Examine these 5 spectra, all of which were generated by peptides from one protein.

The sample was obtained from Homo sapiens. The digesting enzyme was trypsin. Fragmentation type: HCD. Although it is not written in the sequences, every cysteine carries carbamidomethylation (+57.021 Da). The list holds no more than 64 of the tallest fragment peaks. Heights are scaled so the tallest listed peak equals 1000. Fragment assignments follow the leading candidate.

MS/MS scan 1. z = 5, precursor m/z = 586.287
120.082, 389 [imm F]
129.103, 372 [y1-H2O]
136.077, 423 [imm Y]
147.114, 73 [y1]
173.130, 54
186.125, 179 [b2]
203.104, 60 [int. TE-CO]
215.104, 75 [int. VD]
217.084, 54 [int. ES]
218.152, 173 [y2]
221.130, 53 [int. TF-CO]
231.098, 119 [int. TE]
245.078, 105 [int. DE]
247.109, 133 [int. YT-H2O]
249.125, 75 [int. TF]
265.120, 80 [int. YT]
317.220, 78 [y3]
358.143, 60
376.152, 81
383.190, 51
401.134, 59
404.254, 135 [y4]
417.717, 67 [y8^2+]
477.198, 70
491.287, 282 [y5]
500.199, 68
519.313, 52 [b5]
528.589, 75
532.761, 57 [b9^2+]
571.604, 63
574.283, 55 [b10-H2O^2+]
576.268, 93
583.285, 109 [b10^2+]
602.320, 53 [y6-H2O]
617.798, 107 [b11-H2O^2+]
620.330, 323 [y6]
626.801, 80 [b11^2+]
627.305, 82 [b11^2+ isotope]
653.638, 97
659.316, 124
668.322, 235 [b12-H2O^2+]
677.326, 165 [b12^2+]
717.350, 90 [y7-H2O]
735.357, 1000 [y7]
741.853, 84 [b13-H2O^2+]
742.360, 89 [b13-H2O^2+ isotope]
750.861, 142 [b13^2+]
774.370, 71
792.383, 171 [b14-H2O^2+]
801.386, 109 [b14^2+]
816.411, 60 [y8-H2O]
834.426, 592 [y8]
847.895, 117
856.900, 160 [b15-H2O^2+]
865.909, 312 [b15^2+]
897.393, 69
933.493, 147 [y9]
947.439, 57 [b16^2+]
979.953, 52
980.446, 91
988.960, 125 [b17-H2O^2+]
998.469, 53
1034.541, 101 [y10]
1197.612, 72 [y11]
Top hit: GKPVHHFM[Oxidation]NTSTFTEYTVVDESSVAK
ID confidence: high
Next best: none

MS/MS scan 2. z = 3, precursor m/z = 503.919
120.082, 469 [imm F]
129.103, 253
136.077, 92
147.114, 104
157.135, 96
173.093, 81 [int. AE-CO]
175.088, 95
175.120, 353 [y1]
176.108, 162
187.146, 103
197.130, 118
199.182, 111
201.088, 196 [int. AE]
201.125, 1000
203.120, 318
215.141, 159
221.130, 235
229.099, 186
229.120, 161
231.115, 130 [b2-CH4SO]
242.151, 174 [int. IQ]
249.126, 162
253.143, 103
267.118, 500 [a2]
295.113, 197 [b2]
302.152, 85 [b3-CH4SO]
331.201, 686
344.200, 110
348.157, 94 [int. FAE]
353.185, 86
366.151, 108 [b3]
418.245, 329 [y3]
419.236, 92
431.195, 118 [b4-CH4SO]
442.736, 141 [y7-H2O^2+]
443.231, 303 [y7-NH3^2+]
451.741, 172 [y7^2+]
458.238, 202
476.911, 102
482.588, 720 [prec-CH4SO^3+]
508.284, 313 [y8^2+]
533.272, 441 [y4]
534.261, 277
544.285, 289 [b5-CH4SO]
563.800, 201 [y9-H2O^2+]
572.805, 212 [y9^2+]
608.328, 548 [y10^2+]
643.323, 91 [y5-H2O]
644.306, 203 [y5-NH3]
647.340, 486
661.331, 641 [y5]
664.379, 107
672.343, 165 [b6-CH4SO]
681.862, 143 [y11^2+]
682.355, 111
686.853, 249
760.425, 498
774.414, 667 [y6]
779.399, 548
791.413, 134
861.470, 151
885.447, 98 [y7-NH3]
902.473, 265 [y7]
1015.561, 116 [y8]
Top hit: M[Oxidation]FAEIQIQDKDR
ID confidence: high
Next best: none

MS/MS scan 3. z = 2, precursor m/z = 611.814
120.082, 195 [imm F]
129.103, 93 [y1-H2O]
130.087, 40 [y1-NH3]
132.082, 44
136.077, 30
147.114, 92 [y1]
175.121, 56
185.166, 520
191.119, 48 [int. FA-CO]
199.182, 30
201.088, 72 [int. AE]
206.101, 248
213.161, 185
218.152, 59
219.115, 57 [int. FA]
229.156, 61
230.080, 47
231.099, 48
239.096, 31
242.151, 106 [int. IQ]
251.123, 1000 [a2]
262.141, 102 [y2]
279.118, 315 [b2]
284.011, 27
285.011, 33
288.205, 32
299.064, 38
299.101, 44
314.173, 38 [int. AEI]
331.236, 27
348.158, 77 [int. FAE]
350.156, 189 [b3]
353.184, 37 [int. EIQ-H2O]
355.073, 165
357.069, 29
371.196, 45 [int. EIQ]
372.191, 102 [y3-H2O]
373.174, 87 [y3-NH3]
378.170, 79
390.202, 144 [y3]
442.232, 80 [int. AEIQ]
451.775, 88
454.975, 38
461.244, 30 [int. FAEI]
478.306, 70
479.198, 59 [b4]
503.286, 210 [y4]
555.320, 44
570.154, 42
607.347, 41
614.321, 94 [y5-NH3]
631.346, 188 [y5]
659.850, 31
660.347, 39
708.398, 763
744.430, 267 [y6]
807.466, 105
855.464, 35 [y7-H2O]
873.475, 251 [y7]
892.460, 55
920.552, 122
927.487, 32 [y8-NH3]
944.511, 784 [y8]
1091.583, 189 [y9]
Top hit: MFAEIQIQDK
ID confidence: high
Next best: none

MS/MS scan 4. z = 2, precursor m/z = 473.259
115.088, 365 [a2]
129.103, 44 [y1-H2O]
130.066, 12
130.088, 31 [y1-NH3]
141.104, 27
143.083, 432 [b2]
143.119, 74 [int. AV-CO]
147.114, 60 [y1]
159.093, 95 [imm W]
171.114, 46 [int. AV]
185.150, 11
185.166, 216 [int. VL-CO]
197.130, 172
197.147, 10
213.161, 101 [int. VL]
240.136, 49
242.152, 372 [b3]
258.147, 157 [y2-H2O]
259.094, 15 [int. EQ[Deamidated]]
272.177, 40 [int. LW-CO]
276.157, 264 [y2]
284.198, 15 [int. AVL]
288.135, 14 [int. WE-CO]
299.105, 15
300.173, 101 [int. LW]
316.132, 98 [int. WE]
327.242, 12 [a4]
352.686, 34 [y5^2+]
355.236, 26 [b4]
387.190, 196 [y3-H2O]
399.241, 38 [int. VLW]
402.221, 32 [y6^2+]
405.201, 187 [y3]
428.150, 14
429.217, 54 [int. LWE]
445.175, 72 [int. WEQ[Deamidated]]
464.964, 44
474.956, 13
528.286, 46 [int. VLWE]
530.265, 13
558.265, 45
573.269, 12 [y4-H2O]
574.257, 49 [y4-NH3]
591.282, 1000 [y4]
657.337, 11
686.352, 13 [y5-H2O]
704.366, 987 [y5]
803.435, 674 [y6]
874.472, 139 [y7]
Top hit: AAVLWEQ[Deamidated]K
ID confidence: high
Next best: none

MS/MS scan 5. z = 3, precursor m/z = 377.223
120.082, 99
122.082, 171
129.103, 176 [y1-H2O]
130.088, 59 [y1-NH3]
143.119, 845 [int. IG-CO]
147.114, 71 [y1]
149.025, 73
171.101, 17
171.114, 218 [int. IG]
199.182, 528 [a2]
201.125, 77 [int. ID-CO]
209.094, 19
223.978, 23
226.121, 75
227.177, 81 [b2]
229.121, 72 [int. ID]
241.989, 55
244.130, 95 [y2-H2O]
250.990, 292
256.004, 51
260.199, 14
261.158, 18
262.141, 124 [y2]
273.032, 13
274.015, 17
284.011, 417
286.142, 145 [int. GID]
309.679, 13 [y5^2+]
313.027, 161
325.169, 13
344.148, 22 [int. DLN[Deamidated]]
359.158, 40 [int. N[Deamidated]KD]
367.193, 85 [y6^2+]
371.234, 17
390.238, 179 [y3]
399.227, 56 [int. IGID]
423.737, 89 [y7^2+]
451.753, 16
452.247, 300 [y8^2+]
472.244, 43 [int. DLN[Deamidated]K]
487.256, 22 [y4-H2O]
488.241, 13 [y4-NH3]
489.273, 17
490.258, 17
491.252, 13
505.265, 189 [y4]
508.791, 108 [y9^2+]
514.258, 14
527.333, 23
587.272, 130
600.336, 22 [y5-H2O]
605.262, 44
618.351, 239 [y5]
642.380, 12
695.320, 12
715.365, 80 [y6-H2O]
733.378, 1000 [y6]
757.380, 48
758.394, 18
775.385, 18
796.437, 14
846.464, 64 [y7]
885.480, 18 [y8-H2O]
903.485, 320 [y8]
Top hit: IIGIDLN[Deamidated]KDK
ID confidence: high
Next best: none

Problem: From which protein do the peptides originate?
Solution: All-trans-retinol dehydrogenase [NAD(+)] ADH7 (ADH7, P40394).

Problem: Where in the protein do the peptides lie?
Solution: MFAEIQIQDK (1-10), MFAEIQIQDKDR (1-12), AAVLWEQK (24-31), GKPVHHFMNTSTFTEYTVVDESSVAK (146-171), IIGIDLNKDK (231-240).

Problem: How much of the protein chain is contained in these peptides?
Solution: The protein has 386 residues and they cover 56 of them (15%).